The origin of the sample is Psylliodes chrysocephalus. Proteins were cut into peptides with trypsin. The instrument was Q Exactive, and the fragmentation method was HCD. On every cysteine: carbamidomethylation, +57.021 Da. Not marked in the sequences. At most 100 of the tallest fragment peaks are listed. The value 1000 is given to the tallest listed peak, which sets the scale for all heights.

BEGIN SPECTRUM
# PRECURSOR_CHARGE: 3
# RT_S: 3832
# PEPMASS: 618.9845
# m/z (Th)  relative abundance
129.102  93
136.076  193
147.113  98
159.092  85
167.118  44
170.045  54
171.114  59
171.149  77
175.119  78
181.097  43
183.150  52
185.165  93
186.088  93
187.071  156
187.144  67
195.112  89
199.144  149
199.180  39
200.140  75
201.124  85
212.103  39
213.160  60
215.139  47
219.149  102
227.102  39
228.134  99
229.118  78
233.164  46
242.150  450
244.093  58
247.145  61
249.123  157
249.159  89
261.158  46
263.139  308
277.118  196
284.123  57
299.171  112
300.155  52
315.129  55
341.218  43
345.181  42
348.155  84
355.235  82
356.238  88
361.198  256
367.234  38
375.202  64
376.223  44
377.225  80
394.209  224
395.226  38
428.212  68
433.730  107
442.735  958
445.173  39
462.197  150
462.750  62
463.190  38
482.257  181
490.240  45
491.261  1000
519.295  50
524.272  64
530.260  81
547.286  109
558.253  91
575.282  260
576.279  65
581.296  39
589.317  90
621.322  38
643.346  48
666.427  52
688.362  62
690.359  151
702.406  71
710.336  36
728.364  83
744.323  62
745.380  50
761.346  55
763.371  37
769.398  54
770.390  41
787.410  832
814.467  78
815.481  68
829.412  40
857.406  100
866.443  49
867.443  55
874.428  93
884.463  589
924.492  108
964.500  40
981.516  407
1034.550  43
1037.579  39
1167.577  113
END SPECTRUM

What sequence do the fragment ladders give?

Precursor m/z 618.9845, charge 3+, neutral mass 1853.932 Da.

Beginning at water plus a proton (19.018), read the y ions from the C-terminus:
y1 175.119: +156.101 = R
y2 361.198: +186.079 = W
y3 490.240: +129.042 = E
y5 690.359: +200.119 = maybe L/I + S, or T + V; order not shown
y6 787.410: +97.051 = P
y7 884.463: +97.053 = P
y8 981.516: +97.053 = P
y? 1167.577: +186.061 = maybe W, or A + D, or E + G; order not shown
Subtract the last y ion from the whole peptide (MH+): 687.36 = residues not identified by this step

Beginning at a proton (1.007), read the b ions from the N-terminus:
b2 277.118: +276.111 = maybe E + F; order not shown
b3 348.155: +71.037 = A
b4 462.197: +114.042 = N
b5 575.282: +113.085 = L/I
b6 688.362: +113.080 = L/I
b? 874.428: +186.066 = maybe W, or A + D, or E + G; order not shown

The steps fix [276.111]ANLL[186.066]PPP[200.119]EWR, where a mass stands for residues that they leave open. Leu and Ile weigh the same, so both are written L.

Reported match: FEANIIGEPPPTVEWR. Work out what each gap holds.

- FE: calculated 276.111, observed 276.111
- GE: calculated 186.064, observed 186.066
- TV: calculated 200.116, observed 200.119
The whole peptide comes to 1853.931 Da, against 1853.932 measured.

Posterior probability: 0.99
Assigned peaks: y1 (175.12); y2 (361.20); y3 (490.24); y5 (690.36); y6 (787.41); y6++ (394.21); y7 (884.46); y7++ (442.74); y8 (981.52); y8++ (491.26); y10 (1167.58); b2 (277.12); b3 (348.16); b4 (462.20); b5 (575.28); b6 (688.36); b8 (874.43); y6-H2O (769.40); y6-NH3 (770.39); y7-H2O (866.44); y7-NH3 (867.44); y7-H2O++ (433.73); y8-H2O++ (482.26); b4-NH3 (445.17); b5-NH3 (558.25); b7-NH3 (728.36); b8-NH3 (857.41); a2 (249.12); a5 (547.29); PP-CO internal (167.12); IG internal (171.11); AN internal (186.09); GE internal (187.07); PP internal (195.11); NI-CO internal (200.14); TV internal (201.12); EP internal (227.10); NI internal (228.13); VE internal (229.12); GEP internal (284.12); ANI internal (299.17); IGE internal (300.16); EAN internal (315.13); NII internal (341.22); PPTV internal (395.23); EANI internal (428.21); PPTVE internal (524.27); PPPTVE internal (621.32); immonium W (159.09)